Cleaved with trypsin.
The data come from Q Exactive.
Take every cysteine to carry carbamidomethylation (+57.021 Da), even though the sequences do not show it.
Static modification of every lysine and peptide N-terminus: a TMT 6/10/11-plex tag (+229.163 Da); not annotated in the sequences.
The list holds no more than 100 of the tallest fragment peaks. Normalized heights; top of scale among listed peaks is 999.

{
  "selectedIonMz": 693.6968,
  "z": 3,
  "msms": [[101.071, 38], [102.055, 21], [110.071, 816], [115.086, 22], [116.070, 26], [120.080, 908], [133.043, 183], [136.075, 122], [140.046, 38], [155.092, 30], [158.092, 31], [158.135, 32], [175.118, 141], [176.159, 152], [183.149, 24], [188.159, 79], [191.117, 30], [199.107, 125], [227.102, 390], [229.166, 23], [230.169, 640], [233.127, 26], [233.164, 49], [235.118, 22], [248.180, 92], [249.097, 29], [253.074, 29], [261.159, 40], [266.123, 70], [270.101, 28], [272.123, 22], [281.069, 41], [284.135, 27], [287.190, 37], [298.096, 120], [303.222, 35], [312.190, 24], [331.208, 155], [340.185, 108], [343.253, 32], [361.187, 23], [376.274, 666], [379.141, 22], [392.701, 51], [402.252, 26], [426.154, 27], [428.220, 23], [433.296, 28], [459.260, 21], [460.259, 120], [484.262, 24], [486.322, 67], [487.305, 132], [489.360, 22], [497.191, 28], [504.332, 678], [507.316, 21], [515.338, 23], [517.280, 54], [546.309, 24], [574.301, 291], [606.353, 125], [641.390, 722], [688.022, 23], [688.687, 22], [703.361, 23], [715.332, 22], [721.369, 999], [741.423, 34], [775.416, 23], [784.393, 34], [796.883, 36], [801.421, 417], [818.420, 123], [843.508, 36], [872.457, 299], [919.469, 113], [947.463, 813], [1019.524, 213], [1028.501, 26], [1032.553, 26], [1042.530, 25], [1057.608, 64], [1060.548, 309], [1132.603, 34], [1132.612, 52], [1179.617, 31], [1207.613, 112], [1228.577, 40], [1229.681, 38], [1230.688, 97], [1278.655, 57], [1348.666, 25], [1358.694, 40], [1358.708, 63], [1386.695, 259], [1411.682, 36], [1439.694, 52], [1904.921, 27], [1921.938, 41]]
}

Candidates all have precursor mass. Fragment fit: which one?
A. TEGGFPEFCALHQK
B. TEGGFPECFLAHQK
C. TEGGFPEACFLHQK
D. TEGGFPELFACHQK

D, sequence TEGGFPELFACHQK. Matched ions (b and y): 11 for A, 11 for B, 11 for C and 17 for D.

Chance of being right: 99%
Labelled peaks:
101.071 imm Q
102.055 imm E
110.071 imm H
120.080 imm F
133.043 imm C(cam)
199.107 internal-PE-CO
227.102 internal-PE
230.169 cleaved tag
233.164 internal-LF-CO
261.159 internal-LF
266.123 internal-HQ
270.101 internal-CH-CO
298.096 internal-CH
303.222 a1
340.185 internal-PEL
376.274 y1
379.141 internal-FAC
392.701 y4-NH3 2+
426.154 internal-CHQ
428.220 y5-NH3 2+
460.259 b2
486.322 y2-H2O
487.305 y2-NH3
497.191 internal-ACHQ
504.332 y2
517.280 b3
546.309 a4
574.301 b4
641.390 y3
688.022 parent-NH3 3+
703.361 b5-H2O
721.369 b5
784.393 y4-NH3
801.421 y4
818.420 b6
872.457 y5
919.469 a7
947.463 b7
1019.524 y6
1032.553 a8
1042.530 b8-H2O
1060.548 b8
1132.612 y7
1179.617 a9
1207.613 b9
1278.655 b10
1358.708 y9